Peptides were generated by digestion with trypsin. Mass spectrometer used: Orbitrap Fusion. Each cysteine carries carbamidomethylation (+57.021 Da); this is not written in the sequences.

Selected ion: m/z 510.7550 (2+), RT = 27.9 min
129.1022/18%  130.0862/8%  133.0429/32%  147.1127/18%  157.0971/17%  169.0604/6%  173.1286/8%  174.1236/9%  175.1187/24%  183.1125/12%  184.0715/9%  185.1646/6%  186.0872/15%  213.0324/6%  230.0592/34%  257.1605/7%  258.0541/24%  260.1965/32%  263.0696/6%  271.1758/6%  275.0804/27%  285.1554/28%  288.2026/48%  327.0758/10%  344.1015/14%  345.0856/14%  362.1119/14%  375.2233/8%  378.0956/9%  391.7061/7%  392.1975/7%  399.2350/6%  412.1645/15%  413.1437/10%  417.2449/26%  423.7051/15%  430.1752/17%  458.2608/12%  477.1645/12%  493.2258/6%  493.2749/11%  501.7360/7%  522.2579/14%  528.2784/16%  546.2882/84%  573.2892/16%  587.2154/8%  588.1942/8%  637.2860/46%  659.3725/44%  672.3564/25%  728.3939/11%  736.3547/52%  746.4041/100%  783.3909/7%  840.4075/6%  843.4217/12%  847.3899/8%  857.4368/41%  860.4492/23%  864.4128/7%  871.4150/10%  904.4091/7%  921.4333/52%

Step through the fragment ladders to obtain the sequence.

The precursor m/z of 510.7550 at charge 2+ translates to a neutral mass of 1019.495 Da.

y ladder as read from the C-terminus, with water plus a proton (19.018) as the base:
y1 147.1127: +128.0949 = K
y2 260.1965: +113.0838 = L/I
y3 375.2233: +115.0268 = D
y4 522.2579: +147.0346 = M(+15.99)
y5 637.2860: +115.0281 = D
y6 736.3547: +99.0687 = V
y7 864.4128: +128.0581 = Q
y8 921.4333: +57.0205 = G
From the last y ion up to MH+: 99.07 = V

The b ions, taken from the N-terminus, build up from a proton (1.007):
b ion 157.0971: +156.0898 = a mass that would fit R, or G + V
b ion 285.1554: +128.0583 = Q

The peptide that matches is VGQVDM[Oxidation]DIK, with a calculated mass of 1019.496 Da. Telling L from I takes more than these masses.

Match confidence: very strong, 99%
Peak identities:
  147.1127 y1
  260.1965 y2
  375.2233 y3
  522.2579 y4
  637.2860 y5
  736.3547 y6
  864.4128 y7
  921.4333 y8
  157.0971 b2
  285.1554 b3
  130.0862 y1-NH3
  458.2608 y4-CH4SO
  573.2892 y5-CH4SO
  672.3564 y6-CH4SO
  847.3899 y7-NH3
  423.7051 y7-H2O++
  857.4368 y8-CH4SO
  904.4091 y8-NH3
  129.1022 a2
  257.1605 a3
  378.0956 internal DM[Oxidation]D
  477.1645 internal VDM[Oxidation]D